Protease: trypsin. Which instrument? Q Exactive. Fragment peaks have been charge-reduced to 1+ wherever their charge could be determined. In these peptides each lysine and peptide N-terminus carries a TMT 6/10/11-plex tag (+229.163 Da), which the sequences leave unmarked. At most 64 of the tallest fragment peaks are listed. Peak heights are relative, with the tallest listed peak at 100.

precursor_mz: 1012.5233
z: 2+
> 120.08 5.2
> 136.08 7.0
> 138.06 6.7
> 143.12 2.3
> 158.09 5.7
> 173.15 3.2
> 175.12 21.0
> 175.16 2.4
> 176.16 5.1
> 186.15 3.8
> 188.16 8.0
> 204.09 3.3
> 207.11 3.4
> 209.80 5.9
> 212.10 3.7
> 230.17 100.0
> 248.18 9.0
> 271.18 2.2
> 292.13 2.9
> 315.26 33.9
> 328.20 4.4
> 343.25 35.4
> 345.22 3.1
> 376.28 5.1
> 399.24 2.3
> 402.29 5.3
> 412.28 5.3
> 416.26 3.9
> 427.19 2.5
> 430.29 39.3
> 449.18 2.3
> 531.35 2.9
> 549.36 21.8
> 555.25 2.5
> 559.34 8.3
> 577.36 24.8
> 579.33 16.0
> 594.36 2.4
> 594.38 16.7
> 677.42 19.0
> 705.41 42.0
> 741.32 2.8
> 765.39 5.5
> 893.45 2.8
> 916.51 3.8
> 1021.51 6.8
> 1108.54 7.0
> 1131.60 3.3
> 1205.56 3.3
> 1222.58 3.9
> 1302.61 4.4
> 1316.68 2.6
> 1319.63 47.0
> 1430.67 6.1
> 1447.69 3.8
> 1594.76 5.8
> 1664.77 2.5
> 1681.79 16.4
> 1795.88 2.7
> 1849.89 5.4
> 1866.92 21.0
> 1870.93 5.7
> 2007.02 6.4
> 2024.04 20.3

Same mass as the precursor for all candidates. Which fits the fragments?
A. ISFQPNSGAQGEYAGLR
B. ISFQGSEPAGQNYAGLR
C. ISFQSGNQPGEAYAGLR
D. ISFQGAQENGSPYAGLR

A fits best.

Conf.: 0.99
Annotation:
  230.17 tag ion
  1319.63 y(13)
  705.41 b(4)
  430.29 b(2)
  343.25 b(1)
  315.26 a(1)
  577.36 b(3)
  549.36 a(3)
  175.12 y(1)
  2024.04 precursor
  677.42 a(4)
  1681.79 y(16)
  579.33 y(5)
  559.34 b(3)-H2O
  1108.54 y(11)
  136.08 Imm-Y
  1021.51 y(10)
  1430.67 y(14)-NH3
  1594.76 y(15)
  158.09 y(1)-NH3
  765.39 y(7)
  402.29 a(2)
  412.28 b(2)-H2O
  120.08 Imm-F
  1302.61 y(13)-NH3
  328.20 y(3)-NH3
  416.26 y(4)
  1222.58 y(12)
  1447.69 y(14)
  916.51 b(6)
  212.10 internal PN
  1131.60 b(9)
  1205.56 y(12)-NH3
  345.22 y(3)
  292.13 internal YAG
  893.45 y(8)
  1316.68 b(11)
  555.25 internal PNSGAQ
  427.19 internal QPNS
  1664.77 y(16)-NH3
  399.24 y(4)-NH3
  271.18 y(2)-NH3